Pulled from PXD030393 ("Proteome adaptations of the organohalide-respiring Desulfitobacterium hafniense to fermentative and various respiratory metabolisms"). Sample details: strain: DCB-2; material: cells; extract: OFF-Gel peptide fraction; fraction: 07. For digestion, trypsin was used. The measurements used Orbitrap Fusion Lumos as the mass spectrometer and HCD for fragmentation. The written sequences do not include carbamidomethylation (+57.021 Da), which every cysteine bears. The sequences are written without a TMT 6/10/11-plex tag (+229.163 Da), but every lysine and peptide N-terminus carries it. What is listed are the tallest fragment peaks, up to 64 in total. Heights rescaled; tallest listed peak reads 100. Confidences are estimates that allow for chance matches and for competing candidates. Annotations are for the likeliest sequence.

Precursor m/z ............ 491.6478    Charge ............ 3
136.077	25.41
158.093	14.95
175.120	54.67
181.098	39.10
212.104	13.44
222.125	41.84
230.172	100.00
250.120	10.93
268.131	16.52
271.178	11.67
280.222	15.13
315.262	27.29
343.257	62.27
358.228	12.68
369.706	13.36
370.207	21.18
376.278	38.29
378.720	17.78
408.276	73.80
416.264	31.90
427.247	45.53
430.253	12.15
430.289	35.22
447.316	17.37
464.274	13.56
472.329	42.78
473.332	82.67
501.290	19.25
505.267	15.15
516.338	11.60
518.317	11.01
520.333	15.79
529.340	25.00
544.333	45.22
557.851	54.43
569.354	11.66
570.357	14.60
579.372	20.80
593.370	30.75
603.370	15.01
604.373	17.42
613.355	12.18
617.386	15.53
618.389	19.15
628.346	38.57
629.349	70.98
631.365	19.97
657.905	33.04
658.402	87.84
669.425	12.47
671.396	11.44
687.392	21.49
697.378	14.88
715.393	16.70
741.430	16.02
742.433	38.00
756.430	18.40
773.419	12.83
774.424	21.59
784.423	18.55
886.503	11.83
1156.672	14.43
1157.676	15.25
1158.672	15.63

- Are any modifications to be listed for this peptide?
  The answer is no.

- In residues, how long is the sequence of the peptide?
  The peptide is 9 residues long.

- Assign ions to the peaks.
  175.12 → y1 +R
416.26 → y4 +GAL
773.42 → y7 +DLE
886.50 → y8 +L
408.28 → b3 2+ +KLD
529.34 → b5 2+ +LE
557.85 → b6 2+ +G
593.37 → b7 2+ +A
158.09 → y1-NH3
271.18 → y2-NH3
520.33 → b5-H2O 2+
230.17 → cleaved tag

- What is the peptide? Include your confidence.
  KLDLEGALR
Assignment confidence: confident, 99%

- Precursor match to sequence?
  The mass error is +5.9 ppm, as the calculated m/z is 491.6449.

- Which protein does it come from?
  Single-stranded-DNA-specific exonuclease RecJ (Dhaf_3611, B8FQU1), residues 760 to 768.